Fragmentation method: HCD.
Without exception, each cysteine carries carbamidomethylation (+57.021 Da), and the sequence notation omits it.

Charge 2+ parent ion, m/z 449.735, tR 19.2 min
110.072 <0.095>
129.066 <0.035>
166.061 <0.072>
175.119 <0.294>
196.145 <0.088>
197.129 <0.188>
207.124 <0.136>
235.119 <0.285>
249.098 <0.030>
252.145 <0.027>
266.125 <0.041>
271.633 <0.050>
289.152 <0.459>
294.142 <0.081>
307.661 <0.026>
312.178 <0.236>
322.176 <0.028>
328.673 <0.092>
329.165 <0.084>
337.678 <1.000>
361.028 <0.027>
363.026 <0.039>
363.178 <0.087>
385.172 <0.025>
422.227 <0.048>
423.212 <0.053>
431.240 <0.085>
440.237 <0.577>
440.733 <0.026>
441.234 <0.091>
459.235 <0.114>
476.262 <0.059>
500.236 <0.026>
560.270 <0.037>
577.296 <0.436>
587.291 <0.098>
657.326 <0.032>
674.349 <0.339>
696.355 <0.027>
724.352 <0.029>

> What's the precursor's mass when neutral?
That works out to 897.455 Da: (m/z − 1.00728) × 2.

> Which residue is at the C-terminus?
Arginine [R].

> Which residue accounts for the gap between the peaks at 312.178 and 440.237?
It works out to 128.059, which fits glutamine (Q) (residue mass 128.059).

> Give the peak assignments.
y1: 175.119
y2: 312.178
y3: 440.237
y4: 577.296
y4++: 289.152
y5: 674.349
y5++: 337.678
b3: 322.176
b4: 459.235
b5: 587.291
b6: 724.352
y3-H2O: 422.227
y3-NH3: 423.212
y4-NH3: 560.270
y5-NH3: 657.326
y5-NH3++: 329.165
a2: 197.129
a4: 431.240
a6: 696.355
precursor-H2O++: 440.733
internal PH-CO: 207.124
internal PH: 235.119
internal HQ: 266.125
internal PHQ: 363.178
internal IPHQ: 476.262
internal PHQH: 500.236
imm H: 110.072

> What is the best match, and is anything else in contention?
(pyro)-QIPHQHR
Est. probability: 0.99
Not ruled out: n/a

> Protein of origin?
Hepatocyte growth factor-like protein (MST1, P26927), residues 310 to 316.

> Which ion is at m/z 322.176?
The ion b3 gives the peak at m/z 322.176; it corresponds to the first 3 residues (QIP), charge 1+.

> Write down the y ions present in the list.
y1, y2, y3, y4 and y5.

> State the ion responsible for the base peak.
m/z 337.678 is due to y5++, that is, the last 5 residues (PHQHR), charge 2+.